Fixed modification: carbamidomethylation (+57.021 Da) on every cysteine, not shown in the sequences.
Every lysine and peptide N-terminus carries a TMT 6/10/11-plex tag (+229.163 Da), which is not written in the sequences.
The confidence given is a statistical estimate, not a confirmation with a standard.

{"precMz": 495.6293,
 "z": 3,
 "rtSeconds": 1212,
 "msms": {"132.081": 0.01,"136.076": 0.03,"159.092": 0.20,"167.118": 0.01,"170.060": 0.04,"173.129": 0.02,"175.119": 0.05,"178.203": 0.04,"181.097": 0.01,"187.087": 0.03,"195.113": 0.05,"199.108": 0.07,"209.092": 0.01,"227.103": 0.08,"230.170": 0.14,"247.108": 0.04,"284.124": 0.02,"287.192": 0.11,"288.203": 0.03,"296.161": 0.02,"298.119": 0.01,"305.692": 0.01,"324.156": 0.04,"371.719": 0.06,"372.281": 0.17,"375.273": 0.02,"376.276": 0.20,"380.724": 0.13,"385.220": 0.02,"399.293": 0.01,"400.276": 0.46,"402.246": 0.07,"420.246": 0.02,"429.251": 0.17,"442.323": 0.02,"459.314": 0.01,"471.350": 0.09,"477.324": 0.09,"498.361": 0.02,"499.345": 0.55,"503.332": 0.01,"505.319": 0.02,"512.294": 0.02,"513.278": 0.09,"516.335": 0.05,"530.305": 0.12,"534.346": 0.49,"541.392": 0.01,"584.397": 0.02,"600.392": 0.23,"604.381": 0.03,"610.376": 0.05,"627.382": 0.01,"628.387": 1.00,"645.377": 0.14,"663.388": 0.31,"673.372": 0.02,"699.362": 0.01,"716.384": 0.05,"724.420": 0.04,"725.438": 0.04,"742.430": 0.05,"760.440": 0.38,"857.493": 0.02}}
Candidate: GIVEPPEGTK
Posterior probability: 99%
PTMs: only the fixed ones
Theoretical neutral mass: 1483.8652 Da
Error: +0.6 ppm
Share of listed intensity explained: 82%
Bonds covered: 9 of 9
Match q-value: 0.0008
Taxon: Mus musculus
Peak identities: 376.28 (y1), 477.32 (y2), 534.35 (y3), 663.39 (y4), 760.44 (y5), 380.72 (y5²⁺), 857.49 (y6), 429.25 (y6²⁺), 287.19 (b1), 400.28 (b2), 499.35 (b3), 628.39 (b4), 725.44 (b5), 459.31 (y2-H2O), 516.34 (y3-H2O), 645.38 (y4-H2O), 742.43 (y5-H2O), 371.72 (y5-H2O²⁺), 420.25 (y6-H2O²⁺), 610.38 (b4-H2O), 372.28 (a2), 471.35 (a3), 600.39 (a4), 167.12 (internal PP-CO), 195.11 (internal PP), 199.11 (internal EP-CO), 209.09 (internal EP-H2O), 227.10 (internal EP), 284.12 (internal PEG), 324.16 (internal EPP), 230.17 (cleaved tag)

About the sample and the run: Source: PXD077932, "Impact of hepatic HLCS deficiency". Sample source (organism): Mus musculus. Conditions of this sample: run type: fraction series; material: liver; genotype: Hlcs floxed; time: 24 h fasted; tmt mix: eGFP-injected control and iCre-injected Hlcs liver knockout; fraction: 1. Protease for the digest: trypsin. MS/MS on Orbitrap Fusion Lumos, fragmentation by HCD.